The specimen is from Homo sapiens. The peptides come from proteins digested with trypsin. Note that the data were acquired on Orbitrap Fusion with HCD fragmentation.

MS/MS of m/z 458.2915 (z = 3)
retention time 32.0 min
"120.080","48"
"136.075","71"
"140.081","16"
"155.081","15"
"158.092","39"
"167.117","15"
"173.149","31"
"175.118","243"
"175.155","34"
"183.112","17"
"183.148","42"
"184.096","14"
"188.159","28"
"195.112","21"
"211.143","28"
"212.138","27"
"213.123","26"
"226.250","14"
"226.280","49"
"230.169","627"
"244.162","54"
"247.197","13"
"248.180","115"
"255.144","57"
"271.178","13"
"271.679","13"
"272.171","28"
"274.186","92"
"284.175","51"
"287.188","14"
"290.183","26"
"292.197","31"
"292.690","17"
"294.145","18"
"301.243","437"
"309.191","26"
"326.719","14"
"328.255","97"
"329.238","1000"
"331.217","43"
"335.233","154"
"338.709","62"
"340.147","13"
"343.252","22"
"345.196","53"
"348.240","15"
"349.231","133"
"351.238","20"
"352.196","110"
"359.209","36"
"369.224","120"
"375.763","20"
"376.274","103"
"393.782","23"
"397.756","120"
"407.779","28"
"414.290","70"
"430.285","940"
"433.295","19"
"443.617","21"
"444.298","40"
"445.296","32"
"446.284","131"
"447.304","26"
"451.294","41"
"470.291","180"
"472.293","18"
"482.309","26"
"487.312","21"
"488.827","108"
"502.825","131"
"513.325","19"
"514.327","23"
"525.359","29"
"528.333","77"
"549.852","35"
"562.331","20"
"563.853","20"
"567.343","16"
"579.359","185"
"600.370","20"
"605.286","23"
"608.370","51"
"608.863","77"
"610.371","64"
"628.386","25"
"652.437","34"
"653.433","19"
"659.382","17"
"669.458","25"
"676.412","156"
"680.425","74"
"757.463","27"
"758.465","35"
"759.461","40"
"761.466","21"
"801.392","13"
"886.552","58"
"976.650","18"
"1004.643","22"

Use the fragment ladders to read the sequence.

The precursor's neutral mass is 1371.853 Da, given m/z 458.2915 and charge 3+.

Stepping through the y ions from the C-terminus, beginning from water plus a proton (19.018):
y1 175.118: +156.100 = R
y2 272.171: +97.053 = P
y3 369.224: +97.053 = P
y4 482.309: +113.085 = L/I
y5 579.359: +97.050 = P
y6 676.412: +97.053 = P
y8 886.552: +210.140 = tentatively L/I + P, order unknown
Intact peptide (MH+) less the final y ion: 486.31 = tentatively R + T, after taking off the terminal +229.16, order unknown

b-ion ladder, read starting at the N-terminus, from a single proton (1.007):
b1 331.217: +330.210 = T with the terminal +229.16
b(n) 1004.643: +673.426 = unidentified residues
Mass difference, last b ion to MH+ minus H2O: 350.21 = unidentified residues

The complement of y 886.552 lies 156.10 from b 331.217: R

Together the steps give [TMT6plex]-TR(210.140 Da)PPLPPR, with each open stretch written as its mass. I and L are not distinguished.

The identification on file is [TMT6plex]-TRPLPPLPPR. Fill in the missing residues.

210.140: PL, 210.137 by calculation
The whole peptide comes to 1371.855 Da, against 1371.853 measured.

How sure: 99%
Assignments: [(175.118, "y1"), (272.171, "y2"), (369.224, "y3"), (482.309, "y4"), (579.359, "y5"), (290.183, "y5++"), (676.412, "y6"), (338.709, "y6++"), (886.552, "y8"), (331.217, "b1"), (244.162, "b2++"), (292.690, "b3++"), (349.231, "b4++"), (397.756, "b5++"), (446.284, "b6++"), (1004.643, "b7"), (502.825, "b7++"), (158.092, "y1-NH3"), (255.144, "y2-NH3"), (352.196, "y3-NH3"), (562.331, "y5-NH3"), (659.382, "y6-NH3"), (470.291, "b2-NH3"), (567.343, "b3-NH3"), (284.175, "b3-NH3++"), (680.425, "b4-NH3"), (976.650, "a7"), (230.169, "whole tag")]